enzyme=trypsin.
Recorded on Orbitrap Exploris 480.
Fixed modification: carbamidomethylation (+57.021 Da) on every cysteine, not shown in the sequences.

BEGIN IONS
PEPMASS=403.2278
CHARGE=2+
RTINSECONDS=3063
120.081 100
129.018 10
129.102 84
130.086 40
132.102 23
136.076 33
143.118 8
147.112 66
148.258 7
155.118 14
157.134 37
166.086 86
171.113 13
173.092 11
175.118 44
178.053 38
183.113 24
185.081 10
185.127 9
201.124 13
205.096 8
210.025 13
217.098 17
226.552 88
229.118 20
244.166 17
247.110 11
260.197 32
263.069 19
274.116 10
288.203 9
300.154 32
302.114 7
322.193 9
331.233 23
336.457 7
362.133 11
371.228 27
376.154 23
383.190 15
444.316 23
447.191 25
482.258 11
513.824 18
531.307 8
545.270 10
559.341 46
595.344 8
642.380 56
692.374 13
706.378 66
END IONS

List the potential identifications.
VM[Oxidation]DLALK, probability 0.99

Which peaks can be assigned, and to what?
  147.112 y1
  260.197 y2
  331.233 y3
  444.316 y4
  559.341 y5
  706.378 y6
  247.110 b2
  362.133 b3
  129.102 y1-H2O
  130.086 y1-NH3
  642.380 y6-CH4SO
  183.113 b2-CH4SO
  482.258 b5-CH4SO
  595.344 b6-CH4SO
  371.228 p-CH4SO++
  300.154 internal DLA
  376.154 internal M[Oxidation]DL
  447.191 internal M[Oxidation]DLA